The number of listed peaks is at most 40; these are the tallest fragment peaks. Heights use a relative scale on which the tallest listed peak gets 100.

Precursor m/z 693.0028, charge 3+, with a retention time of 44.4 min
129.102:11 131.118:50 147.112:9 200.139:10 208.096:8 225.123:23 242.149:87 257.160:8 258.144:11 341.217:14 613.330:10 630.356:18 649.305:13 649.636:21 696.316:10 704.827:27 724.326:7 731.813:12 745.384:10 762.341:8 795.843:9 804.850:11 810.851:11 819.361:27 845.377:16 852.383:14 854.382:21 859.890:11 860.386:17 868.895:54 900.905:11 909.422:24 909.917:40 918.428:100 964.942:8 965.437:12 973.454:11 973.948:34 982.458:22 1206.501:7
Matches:
1) IQVVNDNGQNVLDQQVQK + a calcium ion in place of two protons (+37.947 Da) (site open) - 40%
Neutral mass: 2075.987 Da
Matched peaks: 129.102 = y1-H2O, 147.112 = y1, 225.123 = b2-NH3, 242.149 = b2, 257.160 = y2-H2O, 258.144 = y2-NH3, 341.217 = b3, 613.330 = y5-NH3, 630.356 = y5, 745.384 = y6, 762.341 = y13++, 810.851 = y14-NH3++, 819.361 = y14++, 859.890 = y15-H2O++, 860.386 = y15-NH3++, 868.895 = y15++, 909.422 = y16-H2O++, 909.917 = y16-NH3++, 918.428 = y16++, 973.454 = y17-H2O++, 973.948 = y17-NH3++, 982.458 = y17++

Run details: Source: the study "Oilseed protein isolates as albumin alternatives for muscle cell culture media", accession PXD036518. Experimental condition: organism: Brassica napus; material: rapeseed protein isolate; extract: alkaline extraction, acid precipitation, soluble at pH 7.2, ultrafiltration 3 kDa. Digestion: trypsin. Note that the data were acquired on Orbitrap Exploris 480 with HCD fragmentation.